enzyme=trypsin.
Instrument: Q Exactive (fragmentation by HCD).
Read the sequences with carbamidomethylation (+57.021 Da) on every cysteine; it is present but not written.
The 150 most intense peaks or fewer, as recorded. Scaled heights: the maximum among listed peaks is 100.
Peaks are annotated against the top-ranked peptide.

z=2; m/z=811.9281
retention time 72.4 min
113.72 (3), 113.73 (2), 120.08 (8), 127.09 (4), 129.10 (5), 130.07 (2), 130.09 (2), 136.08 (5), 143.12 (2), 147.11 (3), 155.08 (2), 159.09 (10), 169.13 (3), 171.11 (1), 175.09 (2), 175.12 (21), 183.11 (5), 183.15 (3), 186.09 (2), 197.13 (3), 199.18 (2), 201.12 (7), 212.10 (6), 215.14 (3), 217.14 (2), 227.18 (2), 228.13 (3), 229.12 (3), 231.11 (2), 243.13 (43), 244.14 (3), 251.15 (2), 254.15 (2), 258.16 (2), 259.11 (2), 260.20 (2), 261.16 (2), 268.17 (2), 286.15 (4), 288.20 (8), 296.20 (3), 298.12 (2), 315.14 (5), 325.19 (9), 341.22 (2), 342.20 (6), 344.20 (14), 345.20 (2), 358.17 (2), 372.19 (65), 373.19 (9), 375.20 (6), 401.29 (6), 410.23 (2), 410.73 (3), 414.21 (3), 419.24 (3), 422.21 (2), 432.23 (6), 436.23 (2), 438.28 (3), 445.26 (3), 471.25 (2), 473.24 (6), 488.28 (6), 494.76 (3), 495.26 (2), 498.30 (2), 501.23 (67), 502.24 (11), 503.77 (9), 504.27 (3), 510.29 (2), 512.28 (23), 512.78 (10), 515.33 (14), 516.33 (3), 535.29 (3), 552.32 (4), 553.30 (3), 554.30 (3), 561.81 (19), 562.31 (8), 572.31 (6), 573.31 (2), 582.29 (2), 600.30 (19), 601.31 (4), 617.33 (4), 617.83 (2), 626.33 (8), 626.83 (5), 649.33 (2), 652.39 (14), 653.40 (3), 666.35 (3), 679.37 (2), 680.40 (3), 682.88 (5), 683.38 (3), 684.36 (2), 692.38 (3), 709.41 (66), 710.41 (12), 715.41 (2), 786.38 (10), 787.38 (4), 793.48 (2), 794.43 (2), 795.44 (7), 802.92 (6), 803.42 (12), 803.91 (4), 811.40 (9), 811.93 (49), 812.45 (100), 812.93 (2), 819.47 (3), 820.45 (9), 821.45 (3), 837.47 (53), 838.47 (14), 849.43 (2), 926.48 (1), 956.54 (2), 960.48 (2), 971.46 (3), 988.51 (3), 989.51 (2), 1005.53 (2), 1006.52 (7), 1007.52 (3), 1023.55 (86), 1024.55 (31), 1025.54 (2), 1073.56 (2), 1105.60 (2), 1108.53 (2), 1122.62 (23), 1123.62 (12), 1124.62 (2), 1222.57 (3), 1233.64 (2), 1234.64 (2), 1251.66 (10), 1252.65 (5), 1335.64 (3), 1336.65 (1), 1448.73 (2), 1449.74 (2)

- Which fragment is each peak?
  imm F 120.08, imm W 159.09, y1 175.12, internal QG 186.09, internal LI-28 199.18, internal EV-28 201.12, internal LE-28 215.14, internal LI 227.18, internal NL 228.13, internal EV 229.12, a2 231.11, internal LE 243.13, internal LE+i 244.14, internal VW-28 258.16, b2 259.11, internal FL 261.16, internal VW 286.15, y2 288.20, internal WQ 315.14, internal NLI 341.22, internal LEV 342.20, a3 344.20, a3+i 345.20, b3 372.19, b3+i 373.19, y3 401.29, y7-17^2 410.73, internal VWQ 414.21, y7^2 419.24, internal GHNL 422.21, a4 473.24, y4-17 498.30, b4 501.23, b4+i 502.24, y8-17^2 503.77, y8-17^2+i 504.27, y8^2 512.28, y8^2+i 512.78, y4 515.33, y4+i 516.33, y9-17^2 553.30, y9^2 561.81, y9^2+i 562.31, a5 572.31, a5+i 573.31, b5-18 582.29, b5 600.30, b5+i 601.31, y10-18^2 617.33, y10-18^2+i 617.83, y10^2 626.33, y10^2+i 626.83, y5 652.39, y5+i 653.40, y11^2 682.88, y11^2+i 683.38, y6-17 692.38, y6 709.41, y6+i 710.41, b6 786.38, b6+i 787.38, prec-18^2 802.92, prec-17^2 803.42, prec-17^2+i 803.91, prec^2 811.93, y7-17 820.45, y7-17+i 821.45, y7 837.47, y7+i 838.47, b8 971.46, y8-17 1006.52, y8-17+i 1007.52, y8 1023.55, y8+i 1024.55, y9-17 1105.60, b9 1108.53, y9 1122.62, y9+i 1123.62, y9+2i 1124.62, b10 1222.57, y10-18 1233.64, y10-17 1234.64, y10 1251.66, b11 1335.64, b12 1448.73, b12+i 1449.74

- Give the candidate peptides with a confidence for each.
  [Gln->pyro-Glu]-QFLEVWQGHNLIR (confidence 99%)

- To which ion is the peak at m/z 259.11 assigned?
  m/z 259.11 = b2; the first 2 residues (QF), charge 1+.